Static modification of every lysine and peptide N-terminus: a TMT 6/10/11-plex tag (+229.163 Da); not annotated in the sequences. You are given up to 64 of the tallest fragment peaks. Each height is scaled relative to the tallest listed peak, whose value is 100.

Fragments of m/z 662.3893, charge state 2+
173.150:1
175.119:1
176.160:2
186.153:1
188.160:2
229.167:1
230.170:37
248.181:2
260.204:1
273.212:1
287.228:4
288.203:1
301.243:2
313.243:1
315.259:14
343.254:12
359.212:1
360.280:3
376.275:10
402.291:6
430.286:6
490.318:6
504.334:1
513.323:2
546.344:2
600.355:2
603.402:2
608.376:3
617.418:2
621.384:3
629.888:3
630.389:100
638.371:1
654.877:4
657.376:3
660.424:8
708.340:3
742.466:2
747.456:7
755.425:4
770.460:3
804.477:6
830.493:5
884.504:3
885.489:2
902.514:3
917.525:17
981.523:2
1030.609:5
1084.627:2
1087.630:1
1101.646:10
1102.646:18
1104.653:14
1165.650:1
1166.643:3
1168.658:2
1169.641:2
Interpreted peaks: 376.28 [y1 +K] | 490.32 [y2 +N] | 603.40 [y3 +L] | 660.42 [y4 +G] | 747.46 [y5 +S] | 981.52 [y7 +SM[Oxidation]] | 343.25 [b1 +I] | 430.29 [b2 +S] | 830.49 [y6-CH4SO] | 917.53 [y7-CH4SO] | 513.32 [b3-CH4SO] | 600.36 [b4-CH4SO] | 657.38 [b5-CH4SO] | 770.46 [b6-CH4SO] | 884.50 [b7-CH4SO] | 315.26 [a1] | 402.29 [a2] | 630.39 [p-CH4SO 2+] | 230.17 [cleaved tag]
Match: ISM[Oxidation]SGLNK
Conf.: confident
Chemical formula: C51[13C]8H104N12[15N]2O17S
Monoisotopic mass: 1322.7634 Da
Error: +0.5 ppm
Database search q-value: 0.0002
Organism: Drosophila melanogaster
Residues the ladder does not order: none

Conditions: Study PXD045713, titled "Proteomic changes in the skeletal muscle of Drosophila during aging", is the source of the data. The sample was sourced from Drosophila melanogaster. Sample conditions: run type: fraction series; strain: w1118; material: thorax (skeletal muscle), male; mixed conditions: age 1 week and 8 weeks; fraction: 9. Digested with trypsin. For these measurements the instrument was Orbitrap Fusion and fragmentation was done by HCD.